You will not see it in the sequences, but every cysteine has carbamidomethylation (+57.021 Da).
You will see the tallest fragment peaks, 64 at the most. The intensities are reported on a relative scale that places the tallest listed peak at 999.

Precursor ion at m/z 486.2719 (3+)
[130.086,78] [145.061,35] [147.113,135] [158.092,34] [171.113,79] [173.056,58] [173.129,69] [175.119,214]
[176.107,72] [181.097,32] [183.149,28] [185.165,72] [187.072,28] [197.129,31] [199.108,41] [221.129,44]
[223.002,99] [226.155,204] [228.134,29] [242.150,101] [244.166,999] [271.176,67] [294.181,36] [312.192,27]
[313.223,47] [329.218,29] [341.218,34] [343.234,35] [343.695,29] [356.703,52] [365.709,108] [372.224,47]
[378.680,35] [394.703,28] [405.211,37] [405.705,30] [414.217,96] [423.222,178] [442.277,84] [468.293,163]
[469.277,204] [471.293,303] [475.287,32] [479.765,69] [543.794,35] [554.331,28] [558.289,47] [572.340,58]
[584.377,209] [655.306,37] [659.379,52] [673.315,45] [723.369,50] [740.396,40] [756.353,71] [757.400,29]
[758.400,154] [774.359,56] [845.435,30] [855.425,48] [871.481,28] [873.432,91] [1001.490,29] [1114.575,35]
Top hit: N[Deamidated]GEKKDTVIGAVPK
Confidence: confident, 99%
Monoisotopic mass: 1455.7933 Da
Error: +0.4 ppm
Cleavages seen: 9 of 13
Neutral mass: 1455.794 Da
Assignments: 147.113 -> y1 +K | 244.166 -> y2 +P | 343.234 -> y3 +V | 471.293 -> y5 +GA | 584.377 -> y6 +I | 173.056 -> b2 +N[Deamidated]G | 558.289 -> b5 +EKK | 673.315 -> b6 +D | 774.359 -> b7 +T | 873.432 -> b8 +V | 1114.575 -> b11 +IGA | 130.086 -> y1-NH3 | 226.155 -> y2-H2O | 655.306 -> b6-H2O | 756.353 -> b7-H2O | 378.680 -> b7-H2O^2+ | 855.425 -> b8-H2O | 145.061 -> a2 | 845.435 -> a8 | 171.113 -> int IG | 187.072 -> int GE | 197.129 -> int VP | 228.134 -> int GAV | 242.150 -> int IGA | 341.218 -> int VIGA | 372.224 -> int KKD

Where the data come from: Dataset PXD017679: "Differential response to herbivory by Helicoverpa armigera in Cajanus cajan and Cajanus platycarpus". Derived from Cajanus cajan. Leaf protein extraction, FASP digestion with trypsin, C18 stage-tip cleanup, LC-MS/MS on Q Exactive HF. Enzyme: trypsin. Acquired on Q Exactive HF.